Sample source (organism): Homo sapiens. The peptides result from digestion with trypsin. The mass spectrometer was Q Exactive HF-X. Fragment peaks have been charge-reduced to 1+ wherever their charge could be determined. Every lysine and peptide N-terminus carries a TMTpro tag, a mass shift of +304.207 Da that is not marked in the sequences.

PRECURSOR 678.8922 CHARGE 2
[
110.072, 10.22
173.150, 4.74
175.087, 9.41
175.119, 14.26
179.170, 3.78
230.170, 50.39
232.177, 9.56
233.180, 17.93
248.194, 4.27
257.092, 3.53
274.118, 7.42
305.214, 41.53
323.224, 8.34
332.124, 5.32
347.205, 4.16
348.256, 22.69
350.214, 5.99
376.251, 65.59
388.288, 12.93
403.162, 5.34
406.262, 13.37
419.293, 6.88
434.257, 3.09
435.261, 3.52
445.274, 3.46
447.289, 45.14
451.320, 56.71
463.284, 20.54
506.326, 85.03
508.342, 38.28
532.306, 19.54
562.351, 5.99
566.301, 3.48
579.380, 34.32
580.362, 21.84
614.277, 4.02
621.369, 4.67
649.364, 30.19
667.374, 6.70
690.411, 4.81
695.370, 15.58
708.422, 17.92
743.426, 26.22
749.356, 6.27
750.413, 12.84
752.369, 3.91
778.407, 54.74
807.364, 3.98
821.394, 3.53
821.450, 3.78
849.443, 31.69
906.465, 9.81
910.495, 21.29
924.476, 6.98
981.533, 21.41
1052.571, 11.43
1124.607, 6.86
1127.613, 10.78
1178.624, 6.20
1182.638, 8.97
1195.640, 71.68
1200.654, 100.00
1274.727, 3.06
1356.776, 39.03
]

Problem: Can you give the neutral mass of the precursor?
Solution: First m/z − 1.00728, then × 2: 1355.770 Da.

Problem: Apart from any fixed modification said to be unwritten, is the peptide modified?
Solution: Yes. Modification(s): oxidation on W3.

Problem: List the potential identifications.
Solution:
#1 AAW(ox)EAGK (probable)

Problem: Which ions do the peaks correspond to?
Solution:
305.214	intact tag
348.256	a1
376.251	b1
403.162	int AW(ox)E
419.293	a2
447.289	b2
451.320	y1
508.342	y2
562.351	y3-NH3
579.380	y3
621.369	a3
649.364	b3
690.411	y4-H2O
708.422	y4
750.413	a4
778.407	b4
821.450	a5
849.443	b5
906.465	b6
910.495	y5
981.533	y6
1356.776	prec

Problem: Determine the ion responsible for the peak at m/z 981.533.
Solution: The annotation at m/z 981.533 is y6, which stands for the last 6 residues (AWEAGK), charge 1+.

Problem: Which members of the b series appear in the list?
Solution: b1, b2, b3, b4, b5 and b6.

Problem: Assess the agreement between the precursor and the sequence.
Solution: The theoretical value, m/z 678.8920, yields a relative error of +0.3 ppm.

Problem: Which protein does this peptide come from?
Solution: Acetyl-CoA acetyltransferase, mitochondrial (ACAT1, P24752), residues 224 to 230.